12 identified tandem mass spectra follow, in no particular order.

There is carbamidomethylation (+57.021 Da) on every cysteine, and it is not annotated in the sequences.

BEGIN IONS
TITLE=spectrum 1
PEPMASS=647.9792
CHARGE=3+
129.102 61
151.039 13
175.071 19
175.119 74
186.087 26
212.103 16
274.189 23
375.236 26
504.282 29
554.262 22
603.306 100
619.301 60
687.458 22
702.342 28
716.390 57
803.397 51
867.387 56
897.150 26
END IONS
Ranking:
1. KSSQTAISSGQTM(+15.99)DETVR | probable
Formula: C76H132N24O33S | Share of listed intensity explained: 70% | Bond coverage: 8 of 17
Fragment matches:
175.119,y1
274.189,y2
375.236,y3
504.282,y4
619.301,y5
867.387,y7
603.306,b6
716.390,b7
702.342,y6-CH4SO
175.071,internal SS
186.087,internal GQ

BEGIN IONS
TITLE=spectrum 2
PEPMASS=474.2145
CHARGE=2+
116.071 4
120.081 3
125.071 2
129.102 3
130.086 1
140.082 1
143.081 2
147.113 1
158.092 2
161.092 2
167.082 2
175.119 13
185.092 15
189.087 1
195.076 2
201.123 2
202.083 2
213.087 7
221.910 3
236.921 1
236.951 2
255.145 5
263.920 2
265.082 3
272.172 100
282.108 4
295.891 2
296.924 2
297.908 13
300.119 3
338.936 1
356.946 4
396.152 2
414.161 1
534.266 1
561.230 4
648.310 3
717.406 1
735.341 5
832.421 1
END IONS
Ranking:
1. DPSNFDPR | secure
Formula: C40H58N12O15 | Share of listed intensity explained: 75% | Bond coverage: 6 of 7
Fragment matches:
175.119,y1
272.172,y2
534.266,y4
648.310,y5
735.341,y6
213.087,b2
300.119,b3
414.161,b4
561.230,b5
158.092,y1-NH3
255.145,y2-NH3
195.076,b2-H2O
282.108,b3-H2O
396.152,b4-H2O
185.092,a2
202.083,internal SN
120.081,Imm-F

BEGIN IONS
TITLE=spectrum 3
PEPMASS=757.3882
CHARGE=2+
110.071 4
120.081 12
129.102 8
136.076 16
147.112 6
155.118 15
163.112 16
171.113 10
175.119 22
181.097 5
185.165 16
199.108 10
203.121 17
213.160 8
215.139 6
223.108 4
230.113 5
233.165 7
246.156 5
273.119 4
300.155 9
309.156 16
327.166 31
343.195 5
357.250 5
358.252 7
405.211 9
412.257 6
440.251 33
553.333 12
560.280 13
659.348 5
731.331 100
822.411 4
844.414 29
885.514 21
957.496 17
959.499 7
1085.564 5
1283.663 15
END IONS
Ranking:
1. VMPTQLIPNDTER | secure
Formula: C64H108N18O22S | Share of listed intensity explained: 57% | Bond coverage: 7 of 12
Fragment matches:
175.119,y1
405.211,y3
731.331,y6
844.414,y7
957.496,y8
1085.564,y9
1283.663,y11
203.121,a2
309.156,internal PTQ-H2O
327.166,internal PTQ
343.195,internal TQL
440.251,internal PTQL
553.333,internal PTQLI

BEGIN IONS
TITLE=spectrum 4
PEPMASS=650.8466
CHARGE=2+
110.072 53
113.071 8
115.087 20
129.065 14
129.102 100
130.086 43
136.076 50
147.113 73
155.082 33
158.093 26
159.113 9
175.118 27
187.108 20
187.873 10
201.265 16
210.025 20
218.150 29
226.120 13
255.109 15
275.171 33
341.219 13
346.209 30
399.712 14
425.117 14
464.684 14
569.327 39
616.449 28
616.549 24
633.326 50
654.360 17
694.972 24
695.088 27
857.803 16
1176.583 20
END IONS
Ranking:
1. DRTPAIATEAGAK | probable
Formula: C54H93N17O20 | Share of listed intensity explained: 36% | Bond coverage: 5 of 12
Fragment matches:
147.113,y1
218.150,y2
275.171,y3
346.209,y4
654.360,b6
129.102,y1-H2O
130.086,y1-NH3
255.109,b2-NH3

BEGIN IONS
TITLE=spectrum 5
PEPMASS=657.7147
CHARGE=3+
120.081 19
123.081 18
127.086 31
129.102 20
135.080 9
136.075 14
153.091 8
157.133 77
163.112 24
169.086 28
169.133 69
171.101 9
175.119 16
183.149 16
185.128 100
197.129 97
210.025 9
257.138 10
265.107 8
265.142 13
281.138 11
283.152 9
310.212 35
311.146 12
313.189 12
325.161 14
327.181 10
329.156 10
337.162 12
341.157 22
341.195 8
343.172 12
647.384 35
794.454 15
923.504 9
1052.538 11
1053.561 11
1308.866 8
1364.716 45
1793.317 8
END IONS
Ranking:
1. ALLPVLPSKEEFPYVIR | probable
Formula: C95H151N21O24 | Share of listed intensity explained: 43% | Bond coverage: 7 of 16
Fragment matches:
175.119,y1
647.384,y5
794.454,y6
923.504,y7
1052.538,y8
1364.716,y11
185.128,b2
157.133,a2
310.212,internal LPV
313.189,internal PSK
120.081,Imm-F
136.075,Imm-Y

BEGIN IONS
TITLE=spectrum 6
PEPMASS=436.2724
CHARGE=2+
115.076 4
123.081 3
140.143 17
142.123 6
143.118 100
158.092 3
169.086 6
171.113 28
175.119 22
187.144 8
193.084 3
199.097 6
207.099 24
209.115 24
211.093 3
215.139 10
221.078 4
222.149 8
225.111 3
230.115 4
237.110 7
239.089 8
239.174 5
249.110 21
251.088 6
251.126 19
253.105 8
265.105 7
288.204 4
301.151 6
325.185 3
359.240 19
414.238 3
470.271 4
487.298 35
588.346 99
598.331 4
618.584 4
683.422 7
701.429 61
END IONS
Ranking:
1. GLLTQALR | secure
Formula: C38H70N12O11 | Share of listed intensity explained: 67% | Bond coverage: 6 of 7
Fragment matches:
175.119,y1
288.204,y2
359.240,y3
487.298,y4
588.346,y5
701.429,y6
171.113,b2
158.092,y1-NH3
470.271,y4-NH3
683.422,y6-H2O
143.118,a2
187.144,internal LT-CO
215.139,internal LT
230.115,internal TQ
301.151,internal TQA
414.238,internal LTQA

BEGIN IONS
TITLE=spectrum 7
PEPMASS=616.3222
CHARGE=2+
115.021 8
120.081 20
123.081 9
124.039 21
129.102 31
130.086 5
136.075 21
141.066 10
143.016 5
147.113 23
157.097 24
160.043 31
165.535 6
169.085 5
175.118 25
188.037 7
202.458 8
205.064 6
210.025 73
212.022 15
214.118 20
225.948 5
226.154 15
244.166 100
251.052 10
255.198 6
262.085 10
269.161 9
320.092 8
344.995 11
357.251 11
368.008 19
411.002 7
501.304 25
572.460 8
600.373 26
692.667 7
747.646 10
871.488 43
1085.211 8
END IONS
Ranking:
1. VGGM(+15.99)GDVVGSLPK | secure
Formula: C52H90N14O18S | Share of listed intensity explained: 49% | Bond coverage: 8 of 12
Fragment matches:
147.113,y1
244.166,y2
357.251,y3
501.304,y5
600.373,y6
871.488,y9
157.097,b2
214.118,b3
130.086,y1-NH3
226.154,y2-H2O
129.102,a2
205.064,internal GM(+15.99)
262.085,internal GGM(+15.99)
320.092,internal M(+15.99)GD

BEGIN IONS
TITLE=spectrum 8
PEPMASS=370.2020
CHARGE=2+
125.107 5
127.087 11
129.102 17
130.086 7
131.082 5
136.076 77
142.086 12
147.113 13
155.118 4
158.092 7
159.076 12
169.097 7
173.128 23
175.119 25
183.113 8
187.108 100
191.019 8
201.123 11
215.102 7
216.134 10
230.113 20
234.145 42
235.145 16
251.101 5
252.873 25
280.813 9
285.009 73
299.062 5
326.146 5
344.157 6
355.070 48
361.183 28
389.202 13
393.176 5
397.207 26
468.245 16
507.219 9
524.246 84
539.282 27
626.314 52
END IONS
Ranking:
1. LSAAYSK | secure
Formula: C33H54N8O11 | Share of listed intensity explained: 40% | Bond coverage: 6 of 6
Fragment matches:
147.113,y1
234.145,y2
397.207,y3
468.245,y4
539.282,y5
626.314,y6
201.123,b2
129.102,y1-H2O
130.086,y1-NH3
216.134,y2-H2O
183.113,b2-H2O
173.128,a2
230.113,internal SAA
393.176,internal SAAY
136.076,Imm-Y

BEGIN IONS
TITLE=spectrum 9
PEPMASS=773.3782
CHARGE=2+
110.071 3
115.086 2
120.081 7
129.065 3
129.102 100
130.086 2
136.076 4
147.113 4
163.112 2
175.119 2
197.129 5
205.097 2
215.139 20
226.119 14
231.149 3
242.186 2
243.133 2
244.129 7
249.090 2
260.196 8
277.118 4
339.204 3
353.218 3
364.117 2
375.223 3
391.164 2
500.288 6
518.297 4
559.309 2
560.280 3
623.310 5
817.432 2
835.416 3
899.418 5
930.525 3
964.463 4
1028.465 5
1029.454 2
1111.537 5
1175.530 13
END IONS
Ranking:
1. EIKFEFETM(+15.99)DKL | secure
Formula: C70H108N14O23S | Share of listed intensity explained: 37% | Bond coverage: 7 of 11
Fragment matches:
260.196,y2
375.223,y3
623.310,y5
899.418,y7
1028.465,y8
1175.530,y9
243.133,b2
518.297,b4
242.186,y2-H2O
559.309,y5-CH4SO
835.416,y7-CH4SO
964.463,y8-CH4SO
1111.537,y9-CH4SO
353.218,b3-H2O
500.288,b4-H2O
215.139,a2
364.117,internal TM(+15.99)D
391.164,internal M(+15.99)DK
120.081,Imm-F

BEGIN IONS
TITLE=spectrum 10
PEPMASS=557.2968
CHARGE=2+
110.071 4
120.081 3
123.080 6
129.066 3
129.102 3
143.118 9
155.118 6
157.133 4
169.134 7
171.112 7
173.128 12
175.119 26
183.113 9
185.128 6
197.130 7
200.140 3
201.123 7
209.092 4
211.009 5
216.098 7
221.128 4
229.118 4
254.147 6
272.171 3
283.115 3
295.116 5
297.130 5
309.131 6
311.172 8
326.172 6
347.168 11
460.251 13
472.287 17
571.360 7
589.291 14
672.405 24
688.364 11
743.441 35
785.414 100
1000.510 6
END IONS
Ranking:
1. LSQPVELGDR | secure
Formula: C47H80N14O17 | Share of listed intensity explained: 62% | Bond coverage: 8 of 9
Fragment matches:
175.119,y1
347.168,y3
460.251,y4
589.291,y5
688.364,y6
785.414,y7
1000.510,y9
201.123,b2
183.113,b2-H2O
311.172,b3-H2O
173.128,a2
143.118,internal LG-CO
169.134,internal PV-CO
171.112,internal LG
197.130,internal PV
216.098,internal SQ
229.118,internal VE
326.172,internal PVE

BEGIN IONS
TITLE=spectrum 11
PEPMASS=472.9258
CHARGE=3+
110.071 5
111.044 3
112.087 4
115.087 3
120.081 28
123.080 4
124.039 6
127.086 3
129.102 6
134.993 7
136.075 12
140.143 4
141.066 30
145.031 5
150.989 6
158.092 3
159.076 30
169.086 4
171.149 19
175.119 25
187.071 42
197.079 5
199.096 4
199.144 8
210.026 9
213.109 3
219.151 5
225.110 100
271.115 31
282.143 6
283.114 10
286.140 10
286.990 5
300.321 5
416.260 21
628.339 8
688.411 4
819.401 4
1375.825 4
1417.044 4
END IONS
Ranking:
1. GEVVFTRPDLQR | probable
Formula: C62H101N19O19 | Share of listed intensity explained: 34% | Bond coverage: 5 of 11
Fragment matches:
175.119,y1
416.260,y3
628.339,y5
187.071,b2
286.140,b3
158.092,y1-NH3
159.076,a2
112.087,Imm-R-NH3
120.081,Imm-F

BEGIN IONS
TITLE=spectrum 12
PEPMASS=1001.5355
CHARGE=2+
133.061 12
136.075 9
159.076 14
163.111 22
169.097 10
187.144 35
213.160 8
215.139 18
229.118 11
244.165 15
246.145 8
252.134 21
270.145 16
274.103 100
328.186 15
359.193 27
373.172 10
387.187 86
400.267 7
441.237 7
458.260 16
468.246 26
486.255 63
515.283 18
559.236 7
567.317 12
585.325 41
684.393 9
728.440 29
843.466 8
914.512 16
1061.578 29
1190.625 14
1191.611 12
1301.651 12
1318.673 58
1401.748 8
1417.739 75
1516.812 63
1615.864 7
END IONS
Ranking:
1. SADLVVVQEFADQISRPK | secure
Formula: C88H144N24O29 | Share of listed intensity explained: 78% | Bond coverage: 13 of 17
Fragment matches:
244.165,y2
400.267,y3
728.440,y6
843.466,y7
914.512,y8
1061.578,y9
1190.625,y10
1318.673,y11
1417.739,y12
1516.812,y13
1615.864,y14
159.076,b2
274.103,b3
387.187,b4
486.255,b5
585.325,b6
684.393,b7
1301.651,y11-NH3
468.246,b5-H2O
567.317,b6-H2O
359.193,a4
458.260,a5
213.160,internal LV
229.118,internal DL
328.186,internal DLV

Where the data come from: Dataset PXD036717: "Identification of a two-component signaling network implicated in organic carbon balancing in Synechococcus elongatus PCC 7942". The sample analysed here came from Synechococcus elongatus PCC 7942 = FACHB-805. The study looks for two-component signaling proteins in Synechococcus elongatus PCC 7942 that may sense sugar or energy status, using a strain engineered to export sucrose (CscB-SPS). Proximity labeling with APEX2 fused to RpaA, CikB, ManS or NblS mapped the protein interactors of each factor against the parent strain without the fusion. The runs here are combined search outputs for each bait-versus-control comparison. The digest was prepared with trypsin. What were the spectra measured on? Q Exactive. The software merged each recognised isotope cluster into one peak at charge 1.